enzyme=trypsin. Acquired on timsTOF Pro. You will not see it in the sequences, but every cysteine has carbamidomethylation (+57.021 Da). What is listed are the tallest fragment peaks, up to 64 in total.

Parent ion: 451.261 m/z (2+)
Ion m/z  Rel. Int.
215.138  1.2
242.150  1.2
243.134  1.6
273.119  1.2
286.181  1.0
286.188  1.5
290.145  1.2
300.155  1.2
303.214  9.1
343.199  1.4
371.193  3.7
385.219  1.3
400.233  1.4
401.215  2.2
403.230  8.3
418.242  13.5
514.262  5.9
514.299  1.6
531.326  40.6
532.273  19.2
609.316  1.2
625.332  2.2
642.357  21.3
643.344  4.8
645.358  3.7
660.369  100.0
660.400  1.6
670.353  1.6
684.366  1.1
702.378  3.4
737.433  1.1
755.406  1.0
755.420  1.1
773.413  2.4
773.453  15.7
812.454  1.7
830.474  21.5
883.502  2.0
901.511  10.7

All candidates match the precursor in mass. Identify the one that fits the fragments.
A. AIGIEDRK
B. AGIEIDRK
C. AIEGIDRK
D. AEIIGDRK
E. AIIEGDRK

Result: B, AGIEIDRK. Matched b and y ions: 6 for A, 9 for B, 6 for C, 4 for D and 4 for E.

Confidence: 99%
Ion assignments:
- y5+, 660.369
- y4+, 531.326
- y7+, 830.474
- y5-H2O+, 642.357
- y6+, 773.453
- y3+, 418.242
- p+, 901.511
- y2+, 303.214
- internal EIDR, 514.262
- y5-NH3+, 643.344
- b4+, 371.193
- y3-NH3+, 401.215
- internal IE, 243.134
- y4-NH3+, 514.299
- y2-NH3+, 286.188
- a4+, 343.199
- y3-H2O+, 400.233
- internal IDR, 385.219
- internal GIE, 300.155
- internal IE-CO, 215.138
- b3+, 242.150
- b7+, 755.406